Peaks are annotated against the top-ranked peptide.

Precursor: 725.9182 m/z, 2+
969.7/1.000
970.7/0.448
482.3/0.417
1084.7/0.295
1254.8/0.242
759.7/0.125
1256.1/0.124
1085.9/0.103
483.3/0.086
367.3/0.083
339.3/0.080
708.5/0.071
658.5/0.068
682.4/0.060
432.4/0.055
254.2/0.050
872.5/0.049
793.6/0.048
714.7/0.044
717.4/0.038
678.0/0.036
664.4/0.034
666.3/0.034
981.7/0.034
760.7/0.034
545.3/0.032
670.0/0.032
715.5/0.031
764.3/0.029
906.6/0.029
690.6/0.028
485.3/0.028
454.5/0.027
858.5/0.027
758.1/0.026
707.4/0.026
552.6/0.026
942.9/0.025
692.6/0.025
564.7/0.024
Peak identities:
y3 +QER 432.4
y4 +L 545.3
y5 +L 658.5
y6 +T 759.7
y8 +PI 969.7
y8++ 485.3
y9 +D 1084.7
y11 +GL 1254.8
b3 +PVG 254.2
b4 +L 367.3
b5 +D 482.3
b7 +PI 692.6
b8 +T 793.6
b9 +L 906.6
a4 339.3
a5 454.5
a7 664.4
b5 13C 483.3
y6 13C 760.7
y8 13C 970.7
First choice: PVGLDPITLLQER
Reliability: 99%
Next best: none
Elemental formula: C65H111N17O20
Precursor error: +1.9 ppm
Intensity explained: 79%
Bond coverage: 8 of 12
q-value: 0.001
Protein match: ATP-dependent helicase brm (brm, P25439)
Position in protein: 399-411
Observed mass: 1449.822 Da
Stretches of unproven order: P1-V2, P6-I7, Q11-R13

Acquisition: Organism(s): Drosophila melanogaster. Experimental condition: material: embryo nuclear extract; time: 12 to 24 h embryos; treatment: bait Jarid2; genotype: BioTAP-tagged transgenic line; method: BioTAP-XL affinity purification. Protein digestion was performed with trypsin. The technique used to fragment the peptides was CID. The fragment scans are low resolution (about ±0.5 m/z).